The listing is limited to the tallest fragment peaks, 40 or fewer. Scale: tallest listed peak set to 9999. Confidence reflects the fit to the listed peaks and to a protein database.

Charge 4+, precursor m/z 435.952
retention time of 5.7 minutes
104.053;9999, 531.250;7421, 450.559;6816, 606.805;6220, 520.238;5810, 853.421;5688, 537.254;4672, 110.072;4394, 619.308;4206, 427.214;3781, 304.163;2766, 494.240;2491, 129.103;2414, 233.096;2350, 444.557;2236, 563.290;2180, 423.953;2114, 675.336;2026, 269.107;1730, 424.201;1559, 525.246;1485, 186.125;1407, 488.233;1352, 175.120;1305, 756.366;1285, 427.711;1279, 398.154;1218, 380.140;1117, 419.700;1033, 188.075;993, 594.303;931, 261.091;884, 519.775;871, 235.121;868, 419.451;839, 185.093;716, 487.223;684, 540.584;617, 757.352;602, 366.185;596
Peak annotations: 104.053 = Imm-M, 450.559 = y12^3, 606.805 = y11^2, 520.238 = y4, 853.421 = y7, 537.254 = y14^3, 110.072 = Imm-H, 619.308 = y5, 427.214 = y7^2, 304.163 = y2, 494.240 = y13^3, 233.096 = a2, 563.290 = y10^2, 675.336 = y12^2, 269.107 = int MH, 186.125 = int GK, 175.120 = y1, 756.366 = y6, 398.154 = int EMH, 380.140 = int EMH-H2O, 261.091 = b2, 519.775 = y9^2, 235.121 = int PH
Best candidate: MEMHSSGKPHVSEER (99%)
Explained intensity: 73%; Bond coverage: 12 of 14; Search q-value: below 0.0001; Source protein: Ferredoxin (DEACI_1613, A0A8S0X4P3); Location: 182-196; Precursor neutral mass: 1739.779 Da; Order taken from the database: G7-K8, S12-E13

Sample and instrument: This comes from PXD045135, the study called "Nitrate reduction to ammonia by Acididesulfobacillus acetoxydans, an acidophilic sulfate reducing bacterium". organism=Acididesulfobacillus acetoxydans. Sample conditions: strain: DSM 29876; material: cells; medium: anoxic basal medium with glycerol and yeast extract; time: mid-exponential phase; treatment: nitrate as electron acceptor (20 mM nitrate). Enzymatic digestion was performed using trypsin. For these measurements the instrument was Orbitrap Exploris 480 and fragmentation was done by HCD.